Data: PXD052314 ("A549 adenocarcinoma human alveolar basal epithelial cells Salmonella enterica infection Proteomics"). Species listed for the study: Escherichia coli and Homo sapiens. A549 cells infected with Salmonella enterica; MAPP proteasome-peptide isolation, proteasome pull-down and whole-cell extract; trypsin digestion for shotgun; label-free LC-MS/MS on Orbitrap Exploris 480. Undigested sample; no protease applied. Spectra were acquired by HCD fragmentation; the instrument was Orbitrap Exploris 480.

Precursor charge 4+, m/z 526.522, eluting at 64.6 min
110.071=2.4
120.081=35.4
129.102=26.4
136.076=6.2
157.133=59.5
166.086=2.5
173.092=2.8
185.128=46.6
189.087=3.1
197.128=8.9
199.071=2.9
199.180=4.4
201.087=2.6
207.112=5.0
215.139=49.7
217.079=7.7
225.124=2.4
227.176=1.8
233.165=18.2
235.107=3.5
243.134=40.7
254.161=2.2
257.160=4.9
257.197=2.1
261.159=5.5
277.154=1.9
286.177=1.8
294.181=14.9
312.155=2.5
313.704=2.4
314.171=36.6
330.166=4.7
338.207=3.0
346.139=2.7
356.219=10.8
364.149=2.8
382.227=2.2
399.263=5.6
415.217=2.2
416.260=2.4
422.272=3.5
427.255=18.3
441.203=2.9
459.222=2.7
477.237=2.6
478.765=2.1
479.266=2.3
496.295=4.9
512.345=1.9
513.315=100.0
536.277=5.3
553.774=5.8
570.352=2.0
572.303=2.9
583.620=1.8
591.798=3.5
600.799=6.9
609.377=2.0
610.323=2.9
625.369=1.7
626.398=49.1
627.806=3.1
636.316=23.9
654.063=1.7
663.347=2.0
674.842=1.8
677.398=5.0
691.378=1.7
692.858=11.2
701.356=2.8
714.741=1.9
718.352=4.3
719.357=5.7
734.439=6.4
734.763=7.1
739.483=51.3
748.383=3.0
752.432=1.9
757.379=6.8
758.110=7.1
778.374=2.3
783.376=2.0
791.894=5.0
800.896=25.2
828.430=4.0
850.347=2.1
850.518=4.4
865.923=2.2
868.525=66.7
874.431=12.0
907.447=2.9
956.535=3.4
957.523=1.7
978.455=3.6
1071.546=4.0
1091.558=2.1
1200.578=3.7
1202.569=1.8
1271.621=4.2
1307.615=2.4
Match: LELFSELAEDKENYKKF, very high, 99%
Modified residues: none; Bond coverage: 13 of 16; Order not fixed by the main ion series: L1-E2, E12-Y14
Interpreted peaks: {"120.081": "imm. F", "136.076": "imm. Y", "166.086": "y1", "215.139": "a2", "225.124": "b2-H2O", "243.134": "b2", "277.154": "y2-NH3", "294.181": "y2", "312.155": "internal SEL-H2O", "314.171": "internal ELA", "330.166": "internal SEL", "338.207": "b3-H2O", "346.139": "internal FSE-H2O", "356.219": "b3", "364.149": "internal FSE", "422.272": "y3", "477.237": "internal ELFS", "478.765": "y7²⁺", "479.266": "y7²⁺ isotope", "536.277": "y8²⁺", "572.303": "b5-H2O", "591.798": "y9-H2O²⁺", "600.799": "y9²⁺", "627.806": "y10-NH3²⁺", "636.316": "y10²⁺", "692.858": "y11²⁺", "701.356": "b6-H2O", "719.357": "b6", "757.379": "y12²⁺", "791.894": "y13-H2O²⁺", "800.896": "y13²⁺", "828.430": "y6", "865.923": "y14-NH3²⁺", "874.431": "y14²⁺", "1071.546": "y8", "1200.578": "y9", "1271.621": "y10"}